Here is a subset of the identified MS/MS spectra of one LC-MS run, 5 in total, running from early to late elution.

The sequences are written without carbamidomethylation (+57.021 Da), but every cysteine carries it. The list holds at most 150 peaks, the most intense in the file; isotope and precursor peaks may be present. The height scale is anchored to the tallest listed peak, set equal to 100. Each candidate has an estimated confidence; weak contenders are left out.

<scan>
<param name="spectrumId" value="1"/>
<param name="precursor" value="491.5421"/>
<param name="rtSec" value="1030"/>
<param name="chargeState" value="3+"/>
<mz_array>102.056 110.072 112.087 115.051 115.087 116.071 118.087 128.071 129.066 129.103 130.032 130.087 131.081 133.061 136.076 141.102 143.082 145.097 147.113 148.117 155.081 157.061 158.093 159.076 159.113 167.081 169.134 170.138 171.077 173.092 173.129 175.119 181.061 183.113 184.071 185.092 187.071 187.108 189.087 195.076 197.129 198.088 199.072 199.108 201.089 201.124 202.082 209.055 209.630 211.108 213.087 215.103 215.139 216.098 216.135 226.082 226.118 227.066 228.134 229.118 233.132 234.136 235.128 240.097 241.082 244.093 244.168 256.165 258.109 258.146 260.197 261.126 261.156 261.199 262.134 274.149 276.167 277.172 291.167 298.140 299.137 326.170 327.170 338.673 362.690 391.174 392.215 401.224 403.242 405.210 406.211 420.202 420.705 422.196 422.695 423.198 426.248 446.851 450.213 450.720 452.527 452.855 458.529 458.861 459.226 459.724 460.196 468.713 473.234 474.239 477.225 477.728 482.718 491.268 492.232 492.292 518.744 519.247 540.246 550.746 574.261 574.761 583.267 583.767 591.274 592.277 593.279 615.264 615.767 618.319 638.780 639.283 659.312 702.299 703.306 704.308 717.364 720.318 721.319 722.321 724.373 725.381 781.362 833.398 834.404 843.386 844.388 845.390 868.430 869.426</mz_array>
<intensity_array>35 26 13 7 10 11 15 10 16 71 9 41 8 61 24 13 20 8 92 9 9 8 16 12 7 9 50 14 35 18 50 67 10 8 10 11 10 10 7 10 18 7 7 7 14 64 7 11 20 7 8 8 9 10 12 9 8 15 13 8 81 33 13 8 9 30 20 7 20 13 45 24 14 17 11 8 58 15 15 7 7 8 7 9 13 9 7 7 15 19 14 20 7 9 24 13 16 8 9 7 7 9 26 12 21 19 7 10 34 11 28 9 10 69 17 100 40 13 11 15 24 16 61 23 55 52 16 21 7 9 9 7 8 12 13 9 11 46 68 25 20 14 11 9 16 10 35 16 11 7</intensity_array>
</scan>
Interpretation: DQEM[Oxidation]NYEESRR
Posterior probability: 90%
Elemental formula: C57H89N19O25S
Monoisotopic mass: 1471.5998 Da
Backbone bonds with an ion: 8 of 10
Residues whose order the peaks leave open: D1-Q2, S9-R10
Explained peaks: immonium E 102.056; immonium R-NH3 112.087; immonium Y 136.076; y1-NH3 158.093; y1 175.119; y3 2+ 209.630; a2 216.098; b2-H2O 226.082; b2-NH3 227.066; b2 244.093; y4 2+ 274.149; y5 2+ 338.673; y3-NH3 401.224; y6 2+ 420.202; y6 2+ 13C 420.705; y7-NH3 2+ 468.713; y7 2+ 477.225; y7 2+ 13C 477.728; y8-CH4SO 2+ 518.744; y8-CH4SO 2+ 13C 519.247; y8 2+ 550.746; y9-CH4SO 2+ 583.267; y9-CH4SO 2+ 13C 583.767; y9 2+ 615.264; y9 2+ 13C 615.767; y5-NH3 659.312
Probable co-eluting peptide: M[Oxidation]LEGEETR, charge 2, m/z 490.72; its peaks: b2 261.126; y2 276.167; y3 405.210; y5 591.274; y6 720.318; y7 833.398

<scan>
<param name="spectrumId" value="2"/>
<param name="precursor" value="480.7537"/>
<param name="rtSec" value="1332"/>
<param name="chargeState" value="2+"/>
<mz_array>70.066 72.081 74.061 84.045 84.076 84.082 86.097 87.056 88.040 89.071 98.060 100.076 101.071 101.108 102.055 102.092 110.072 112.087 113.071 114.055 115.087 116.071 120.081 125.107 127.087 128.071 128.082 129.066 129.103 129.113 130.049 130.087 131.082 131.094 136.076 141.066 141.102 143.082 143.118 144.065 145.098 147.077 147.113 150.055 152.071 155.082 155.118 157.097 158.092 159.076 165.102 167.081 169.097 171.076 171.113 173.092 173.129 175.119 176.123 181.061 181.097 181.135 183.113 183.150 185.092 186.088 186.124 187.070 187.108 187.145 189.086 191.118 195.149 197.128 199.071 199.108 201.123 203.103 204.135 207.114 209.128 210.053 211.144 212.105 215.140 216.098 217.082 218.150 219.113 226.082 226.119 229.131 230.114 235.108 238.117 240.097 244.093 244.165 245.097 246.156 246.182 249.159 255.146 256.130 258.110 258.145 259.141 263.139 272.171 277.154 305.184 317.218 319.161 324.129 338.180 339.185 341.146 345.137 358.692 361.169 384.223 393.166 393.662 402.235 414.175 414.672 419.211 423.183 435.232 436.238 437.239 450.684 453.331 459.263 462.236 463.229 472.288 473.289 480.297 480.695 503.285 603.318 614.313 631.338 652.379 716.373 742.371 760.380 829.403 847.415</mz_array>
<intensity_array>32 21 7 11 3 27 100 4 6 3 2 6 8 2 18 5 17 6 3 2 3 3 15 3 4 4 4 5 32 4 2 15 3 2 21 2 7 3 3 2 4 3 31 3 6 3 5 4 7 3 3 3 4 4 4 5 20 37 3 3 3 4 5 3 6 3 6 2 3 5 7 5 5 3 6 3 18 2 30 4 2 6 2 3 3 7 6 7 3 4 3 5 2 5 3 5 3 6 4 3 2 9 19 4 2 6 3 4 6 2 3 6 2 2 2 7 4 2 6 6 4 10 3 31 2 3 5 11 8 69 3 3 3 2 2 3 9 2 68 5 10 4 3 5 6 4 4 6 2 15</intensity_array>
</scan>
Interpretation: LSEQTPSAK
Posterior probability: 99%
Elemental formula: C40H69N11O16
Monoisotopic mass: 959.4924 Da
Backbone bonds with an ion: 8 of 8
Residues whose order the peaks leave open: none
Explained peaks: immonium P 70.066; immonium T 74.061; immonium E-H2O 84.045; immonium K-NH3 84.082; immonium L/I 86.097; immonium Q 101.071; immonium K 101.108; immonium E 102.055; y1-H2O 129.103; y1-NH3 130.087; y1 147.113; a2 173.129; b2-H2O 183.113; b2 201.123; y2 218.150; int PSA-H2O 238.117; int PSA 256.130; y3 305.184; y4-H2O 384.223; y4 402.235; y5 503.285; y6-NH3 614.313; y6 631.338; y7-H2O 742.371; y7 760.380; y8-H2O 829.403; y8 847.415

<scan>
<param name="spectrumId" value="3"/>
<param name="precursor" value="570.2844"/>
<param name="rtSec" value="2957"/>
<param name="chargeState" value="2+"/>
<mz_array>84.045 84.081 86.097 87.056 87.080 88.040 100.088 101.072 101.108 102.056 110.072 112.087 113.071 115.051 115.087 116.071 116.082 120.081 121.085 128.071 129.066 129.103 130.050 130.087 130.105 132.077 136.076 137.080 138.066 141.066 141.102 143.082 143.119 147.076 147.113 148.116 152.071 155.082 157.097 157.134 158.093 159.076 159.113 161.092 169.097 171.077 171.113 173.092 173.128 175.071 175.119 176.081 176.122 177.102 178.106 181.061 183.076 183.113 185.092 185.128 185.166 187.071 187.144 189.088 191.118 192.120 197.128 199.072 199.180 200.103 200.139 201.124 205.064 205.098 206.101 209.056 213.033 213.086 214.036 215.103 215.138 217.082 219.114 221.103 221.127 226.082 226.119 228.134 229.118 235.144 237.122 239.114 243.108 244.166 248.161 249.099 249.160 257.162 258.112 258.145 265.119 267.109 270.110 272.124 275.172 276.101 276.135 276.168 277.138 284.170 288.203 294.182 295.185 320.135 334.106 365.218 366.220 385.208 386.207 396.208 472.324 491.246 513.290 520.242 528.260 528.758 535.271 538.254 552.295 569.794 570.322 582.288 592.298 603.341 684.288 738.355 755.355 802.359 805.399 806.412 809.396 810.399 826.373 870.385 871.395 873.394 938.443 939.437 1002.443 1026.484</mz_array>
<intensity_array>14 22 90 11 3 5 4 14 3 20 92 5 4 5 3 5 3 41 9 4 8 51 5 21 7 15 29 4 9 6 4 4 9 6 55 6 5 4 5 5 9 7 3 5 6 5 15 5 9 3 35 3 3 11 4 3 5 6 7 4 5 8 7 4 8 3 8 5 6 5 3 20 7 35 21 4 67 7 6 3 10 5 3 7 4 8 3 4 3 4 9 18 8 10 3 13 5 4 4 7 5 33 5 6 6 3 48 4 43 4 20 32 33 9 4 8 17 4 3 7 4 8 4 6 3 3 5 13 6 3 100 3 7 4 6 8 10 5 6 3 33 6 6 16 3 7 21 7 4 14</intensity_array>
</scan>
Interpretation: LGVDYTSEQK
Posterior probability: 99%
Elemental formula: C49H78N12O19
Monoisotopic mass: 1138.5506 Da
Backbone bonds with an ion: 8 of 9
Residues whose order the peaks leave open: S7-E8
Explained peaks: immonium E-H2O 84.045; immonium K-NH3 84.081; immonium L/I 86.097; immonium D 88.040; immonium Q 101.072; immonium K 101.108; immonium E 102.056; y1-H2O 129.103; y1-NH3 130.087; y1-H2O 13C 130.105; immonium Y 136.076; immonium Y 13C 137.080; a2 143.119; y1 147.113; y1 13C 148.116; b2 171.113; y2-H2O 257.162; y2-NH3 258.145; int GVD 272.124; y2 275.172; b4 385.208; y3-H2O 386.207; y4 491.246; y5 592.298; y6 755.355; y7 870.385; y7 13C 871.395; y9 1026.484

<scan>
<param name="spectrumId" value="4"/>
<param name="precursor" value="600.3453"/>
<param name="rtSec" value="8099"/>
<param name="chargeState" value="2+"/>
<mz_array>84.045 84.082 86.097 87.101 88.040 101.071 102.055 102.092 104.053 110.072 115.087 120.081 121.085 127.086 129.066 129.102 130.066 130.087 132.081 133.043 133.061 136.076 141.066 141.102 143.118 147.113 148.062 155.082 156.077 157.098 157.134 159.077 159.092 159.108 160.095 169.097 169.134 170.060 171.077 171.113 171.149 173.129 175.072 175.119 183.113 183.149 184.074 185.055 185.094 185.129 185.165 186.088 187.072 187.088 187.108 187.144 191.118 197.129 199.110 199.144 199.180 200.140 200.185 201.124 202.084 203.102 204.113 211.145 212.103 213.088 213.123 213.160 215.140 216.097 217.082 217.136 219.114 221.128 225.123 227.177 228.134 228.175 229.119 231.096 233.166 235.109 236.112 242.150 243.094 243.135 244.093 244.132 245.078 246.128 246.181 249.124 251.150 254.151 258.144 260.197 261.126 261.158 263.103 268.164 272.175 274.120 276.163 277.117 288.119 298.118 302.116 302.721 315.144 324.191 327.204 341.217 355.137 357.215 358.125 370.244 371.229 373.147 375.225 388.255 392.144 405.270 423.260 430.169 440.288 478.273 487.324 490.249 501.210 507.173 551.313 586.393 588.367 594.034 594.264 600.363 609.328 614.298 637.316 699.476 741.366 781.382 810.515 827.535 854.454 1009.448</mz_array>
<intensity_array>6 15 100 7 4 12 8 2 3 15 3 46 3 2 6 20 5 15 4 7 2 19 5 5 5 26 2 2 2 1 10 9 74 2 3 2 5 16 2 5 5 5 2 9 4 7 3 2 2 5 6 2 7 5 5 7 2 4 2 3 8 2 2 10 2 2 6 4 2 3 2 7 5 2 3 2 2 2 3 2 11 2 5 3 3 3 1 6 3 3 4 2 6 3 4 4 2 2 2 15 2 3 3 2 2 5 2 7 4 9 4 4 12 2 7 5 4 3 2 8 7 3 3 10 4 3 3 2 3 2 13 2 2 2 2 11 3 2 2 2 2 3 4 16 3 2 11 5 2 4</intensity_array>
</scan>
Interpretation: ADWQLVVQLK
Posterior probability: 99%
Elemental formula: C56H90N14O15
Monoisotopic mass: 1198.6710 Da
Backbone bonds with an ion: 8 of 9
Residues whose order the peaks leave open: A1-D2
Explained peaks: immonium Q-NH3 84.045; immonium K-NH3 84.082; immonium L/I 86.097; immonium L/I 13C 87.101; immonium D 88.040; immonium Q 101.071; y1-H2O 129.102; y1-NH3 130.087; y1 147.113; a2 159.077; immonium W 159.092; immonium W 13C 160.095; b2 187.072; y2 260.197; int VVQ 327.204; int QLV 341.217; b3-H2O 355.137; y3-H2O 370.244; y3-NH3 371.229; b3 373.147; y3 388.255; int DWQ 430.169; int QLVV 440.288; y4 487.324; b4 501.210; y5 586.393; b5 614.298; y6 699.476; y7-NH3 810.515; y7 827.535

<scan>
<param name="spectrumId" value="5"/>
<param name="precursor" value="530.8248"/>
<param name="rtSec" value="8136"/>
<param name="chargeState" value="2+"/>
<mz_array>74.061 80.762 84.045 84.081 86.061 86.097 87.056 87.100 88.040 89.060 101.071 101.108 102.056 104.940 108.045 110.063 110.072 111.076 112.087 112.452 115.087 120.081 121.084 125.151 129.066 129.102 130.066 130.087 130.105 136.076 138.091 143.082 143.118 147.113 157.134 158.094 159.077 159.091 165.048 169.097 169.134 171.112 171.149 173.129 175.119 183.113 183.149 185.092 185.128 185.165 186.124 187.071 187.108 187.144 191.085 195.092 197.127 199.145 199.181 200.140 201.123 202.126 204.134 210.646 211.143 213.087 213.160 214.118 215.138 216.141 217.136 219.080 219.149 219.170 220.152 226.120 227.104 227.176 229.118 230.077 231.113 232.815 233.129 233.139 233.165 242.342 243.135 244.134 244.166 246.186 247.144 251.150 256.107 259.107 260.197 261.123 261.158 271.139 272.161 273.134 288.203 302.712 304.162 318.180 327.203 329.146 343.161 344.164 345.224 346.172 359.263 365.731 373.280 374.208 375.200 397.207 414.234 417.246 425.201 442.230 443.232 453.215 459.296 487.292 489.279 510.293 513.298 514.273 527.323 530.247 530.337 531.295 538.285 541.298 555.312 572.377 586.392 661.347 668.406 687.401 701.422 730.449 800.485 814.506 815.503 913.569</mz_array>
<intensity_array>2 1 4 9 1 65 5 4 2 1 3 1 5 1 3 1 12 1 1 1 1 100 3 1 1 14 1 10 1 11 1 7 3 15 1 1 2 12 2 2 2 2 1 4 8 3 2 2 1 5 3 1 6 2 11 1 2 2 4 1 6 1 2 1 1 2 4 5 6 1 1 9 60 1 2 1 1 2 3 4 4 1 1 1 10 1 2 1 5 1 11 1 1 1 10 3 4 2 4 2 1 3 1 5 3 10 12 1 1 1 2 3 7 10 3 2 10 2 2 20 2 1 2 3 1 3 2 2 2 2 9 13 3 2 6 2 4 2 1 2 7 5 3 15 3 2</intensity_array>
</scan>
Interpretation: FVLDNVILK
Posterior probability: 99%
Elemental formula: C51H85N11O13
Monoisotopic mass: 1059.6328 Da
Backbone bonds with an ion: 7 of 8
Residues whose order the peaks leave open: N5-V6
Explained peaks: immonium K-NH3 84.081; immonium L/I 86.097; immonium N 87.056; immonium L/I 13C 87.100; immonium D 88.040; immonium K 101.108; immonium F 120.081; immonium F 13C 121.084; y1-H2O 129.102; y1-NH3 130.087; y1-H2O 13C 130.105; y1 147.113; int VL-CO 185.165; int NV-CO 186.124; int IL-CO 199.181; int LD-CO 201.123; int LD-CO 13C 202.126; int VL 213.160; int NV 214.118; a2 219.149; a2 13C 220.152; int IL 227.176; int LD 229.118; int DN 230.077; b2 247.144; y2 260.197; int NVI 327.203; int DNV 329.146; int LDN 343.161; int LDN 13C 344.164; y3 373.280; int VLDN 442.230; int VLDN 13C 443.232; y5 586.392; y6 701.422; y7 814.506; y7 13C 815.503; y8 913.569

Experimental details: Species listed for the study: Caenorhabditis elegans and Homo sapiens. Proteolytic enzyme: trypsin. Spectra from Q Exactive HF, fragmentation method HCD.